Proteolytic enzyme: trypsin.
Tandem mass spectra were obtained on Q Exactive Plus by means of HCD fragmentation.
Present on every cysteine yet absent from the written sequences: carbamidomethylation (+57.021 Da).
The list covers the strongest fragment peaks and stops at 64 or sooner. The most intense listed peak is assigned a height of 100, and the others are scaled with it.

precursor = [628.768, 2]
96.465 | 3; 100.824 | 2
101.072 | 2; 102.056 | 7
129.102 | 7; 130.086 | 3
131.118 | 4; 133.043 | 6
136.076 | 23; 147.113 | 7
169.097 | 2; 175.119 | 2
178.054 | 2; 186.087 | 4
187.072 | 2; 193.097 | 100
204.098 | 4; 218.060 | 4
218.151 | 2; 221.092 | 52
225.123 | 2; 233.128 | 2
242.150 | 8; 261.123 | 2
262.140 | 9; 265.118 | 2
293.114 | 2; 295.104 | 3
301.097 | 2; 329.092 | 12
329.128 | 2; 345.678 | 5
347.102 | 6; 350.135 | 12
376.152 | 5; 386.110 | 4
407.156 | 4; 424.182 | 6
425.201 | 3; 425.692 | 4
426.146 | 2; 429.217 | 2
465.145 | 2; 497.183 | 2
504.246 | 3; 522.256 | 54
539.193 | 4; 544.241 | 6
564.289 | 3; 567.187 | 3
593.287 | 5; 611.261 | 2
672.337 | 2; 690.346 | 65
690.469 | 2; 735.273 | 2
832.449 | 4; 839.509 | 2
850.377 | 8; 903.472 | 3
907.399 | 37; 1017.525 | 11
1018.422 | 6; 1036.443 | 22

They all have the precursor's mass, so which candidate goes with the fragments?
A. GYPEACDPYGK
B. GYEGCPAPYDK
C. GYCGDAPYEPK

Final answer: B, GYEGCPAPYDK. Matched fragment ions of the b and y series: 3 for A, 16 for B and 3 for C.

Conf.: very strong, 99%
Fragment assignments: imm. E at 102.056 | y1-H2O at 129.102 | y1-NH3 at 130.086 | imm. C(cam) at 133.043 | imm. Y at 136.076 | y1 at 147.113 | int PA at 169.097 | int EG at 187.072 | a2 at 193.097 | int GC at 218.060 | b2 at 221.092 | int PY-CO at 233.128 | int PY at 261.123 | y2 at 262.140 | int YE-CO at 265.118 | int YE at 293.114 | int EGC-H2O at 329.092 | int CPA at 329.128 | y6++ at 345.678 | int EGC at 347.102 | b3 at 350.135 | int PYD at 376.152 | b4 at 407.156 | y3 at 425.201 | y7++ at 425.692 | int PAPY at 429.217 | y4-H2O at 504.246 | y4 at 522.256 | a5 at 539.193 | int PAPYD at 544.241 | b5 at 567.187 | y5 at 593.287 | y6-H2O at 672.337 | y6 at 690.346 | b7 at 735.273 | y7 at 850.377 | y8 at 907.399 | y9-H2O at 1018.422 | y9 at 1036.443